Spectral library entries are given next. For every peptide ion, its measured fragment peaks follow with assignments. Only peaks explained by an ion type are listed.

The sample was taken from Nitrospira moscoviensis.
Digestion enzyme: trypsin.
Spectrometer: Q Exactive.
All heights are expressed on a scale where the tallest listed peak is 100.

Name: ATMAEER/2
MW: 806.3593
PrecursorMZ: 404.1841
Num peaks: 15
74.060 25 immonium T
84.045 9 immonium E-H2O
104.053 100 immonium M
112.087 14 immonium R-NH3
145.096 69 a2
155.081 8 b2-H2O
158.092 12 y1-NH3
173.091 38 b2
175.118 84 y1
286.122 6 b3-H2O
287.132 6 y2-NH3
304.160 46 y2
433.204 18 y3
504.239 83 y4
635.277 50 y5
Match confidence: firm

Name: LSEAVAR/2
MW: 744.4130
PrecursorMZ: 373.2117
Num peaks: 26
60.045 1 immonium S
72.081 24 immonium V
84.045 4 immonium E-H2O
86.097 100 immonium L/I
102.055 5 immonium E
158.091 2 y1-NH3
171.112 2 internal-AV
173.092 7 internal-EA-CO
173.128 19 a2
175.118 12 y1
183.112 5 b2-H2O
189.086 2 internal-SE-CO
199.070 2 internal-SE-H2O
201.086 2 internal-EA
201.123 9 b2
217.081 4 internal-SE
229.129 4 y2-NH3
246.155 5 y2
288.117 3 internal-SEA
328.193 2 y3-NH3
345.223 4 y3
416.259 14 y4
527.287 2 y5-H2O
545.301 13 y5
614.324 2 y6-H2O
632.333 14 y6
Match confidence: firm